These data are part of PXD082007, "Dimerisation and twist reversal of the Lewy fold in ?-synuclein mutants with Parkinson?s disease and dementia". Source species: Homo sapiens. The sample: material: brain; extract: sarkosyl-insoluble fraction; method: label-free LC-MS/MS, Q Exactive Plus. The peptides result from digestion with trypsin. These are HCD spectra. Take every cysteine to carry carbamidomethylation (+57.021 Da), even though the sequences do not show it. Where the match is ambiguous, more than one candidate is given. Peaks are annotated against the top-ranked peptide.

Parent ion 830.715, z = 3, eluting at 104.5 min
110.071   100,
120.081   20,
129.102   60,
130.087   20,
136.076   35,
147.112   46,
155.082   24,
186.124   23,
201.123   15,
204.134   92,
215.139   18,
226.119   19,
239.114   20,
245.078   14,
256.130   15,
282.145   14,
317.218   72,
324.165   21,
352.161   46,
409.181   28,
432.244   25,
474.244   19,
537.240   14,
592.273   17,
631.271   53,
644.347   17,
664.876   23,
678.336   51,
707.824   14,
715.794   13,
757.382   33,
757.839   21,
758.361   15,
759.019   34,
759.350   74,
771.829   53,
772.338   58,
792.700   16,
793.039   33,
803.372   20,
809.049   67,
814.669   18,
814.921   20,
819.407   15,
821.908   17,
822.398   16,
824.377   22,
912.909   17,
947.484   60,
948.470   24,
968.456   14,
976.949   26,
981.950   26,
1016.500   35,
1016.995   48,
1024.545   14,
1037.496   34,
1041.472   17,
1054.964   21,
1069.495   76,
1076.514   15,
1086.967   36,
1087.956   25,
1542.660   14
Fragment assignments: 110.071 -> H immonium, 129.102 -> y1-H2O, 130.087 -> y1-NH3, 136.076 -> Y immonium, 147.112 -> y1, 186.124 -> y2-H2O, 204.134 -> y2, 282.145 -> int PPS, 317.218 -> y3, 432.244 -> y4, 474.244 -> y9^2, 631.271 -> int PPSYAD, 715.794 -> b12^2, 759.019 -> y20^3, 759.350 -> y20^3 M+1, 772.338 -> b13^2, 792.700 -> y21^3, 793.039 -> y21^3 M+1, 912.909 -> b16^2, 947.484 -> y9, 968.456 -> y17-NH3^2, 976.949 -> y17^2, 1037.496 -> y19-CH4SO^2, 1069.495 -> y19^2
Likeliest peptide: (+43.01)-ATHGQTCARPM(+15.99)CIPPSYADLGK
Estimated confidence: 20%
Other possibilities: (+43.01)-ATHGQTCARP(+15.99)MCIPPSYADLGK (prob. 5%)
The fragments leave the site open.